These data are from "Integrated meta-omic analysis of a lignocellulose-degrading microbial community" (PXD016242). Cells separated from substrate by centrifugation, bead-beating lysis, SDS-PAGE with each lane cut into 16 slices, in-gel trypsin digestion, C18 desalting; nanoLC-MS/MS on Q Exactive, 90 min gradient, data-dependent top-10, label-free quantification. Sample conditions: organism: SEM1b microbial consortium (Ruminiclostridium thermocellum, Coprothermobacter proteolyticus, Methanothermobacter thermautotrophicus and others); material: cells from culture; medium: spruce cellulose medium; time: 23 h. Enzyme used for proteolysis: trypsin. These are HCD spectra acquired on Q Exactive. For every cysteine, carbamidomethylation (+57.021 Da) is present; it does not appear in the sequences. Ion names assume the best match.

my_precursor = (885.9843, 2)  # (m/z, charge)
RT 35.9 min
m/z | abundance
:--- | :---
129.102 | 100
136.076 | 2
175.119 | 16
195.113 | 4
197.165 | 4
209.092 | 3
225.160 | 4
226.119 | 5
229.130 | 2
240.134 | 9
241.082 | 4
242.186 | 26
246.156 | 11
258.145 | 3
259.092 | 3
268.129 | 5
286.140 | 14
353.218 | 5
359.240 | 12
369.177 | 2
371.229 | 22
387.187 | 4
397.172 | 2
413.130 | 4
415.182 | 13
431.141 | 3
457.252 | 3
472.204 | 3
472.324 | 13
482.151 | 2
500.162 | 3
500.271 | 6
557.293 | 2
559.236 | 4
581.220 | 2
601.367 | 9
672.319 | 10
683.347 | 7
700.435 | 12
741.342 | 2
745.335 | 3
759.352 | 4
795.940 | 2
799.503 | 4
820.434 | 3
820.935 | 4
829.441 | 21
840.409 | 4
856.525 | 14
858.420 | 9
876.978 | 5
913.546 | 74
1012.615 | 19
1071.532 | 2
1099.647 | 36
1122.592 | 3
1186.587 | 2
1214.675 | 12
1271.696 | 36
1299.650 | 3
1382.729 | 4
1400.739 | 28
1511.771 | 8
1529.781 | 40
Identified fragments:
175.119 y1
246.156 y2
359.240 y3
472.324 y4
601.367 y5
700.435 y6
799.503 y7
856.525 y8
913.546 y9
1012.615 y10
1099.647 y11
1214.675 y12
1271.696 y13
1400.739 y14
1529.781 y15
829.441 y16 2+
242.186 b2
371.229 b3
500.271 b4
557.293 b5
672.319 b6
759.352 b7
858.420 b8
1071.532 b11
1299.650 b13
229.130 y2-NH3
1382.729 y14-H2O
1511.771 y15-H2O
820.434 y16-H2O 2+
820.935 y16-NH3 2+
225.160 b2-NH3
353.218 b3-H2O
741.342 b7-H2O
840.409 b8-H2O
876.978 precursor-H2O 2+
240.134 KE-H2O internal
241.082 EE-H2O internal
258.145 KE internal
259.092 EE internal
369.177 KEE-H2O internal
387.187 KEE internal
431.141 EEGD internal
Sequence: IKEEGDSVGGVVEIIAR
Confidence in the match: 0.99
Formula: C76H131N21O27 | Monoisotopic mass: 1769.9523 Da | Precursor error: +1.0 ppm | Matched intensity: 72% | Cleavages seen: 16 of 16 | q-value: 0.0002 | Protein match: Chorismate synthase (aroC, A3DDD8) | Position in protein: 219-235 | Observed mass: 1769.954 Da | Order not fixed by the main ion series: none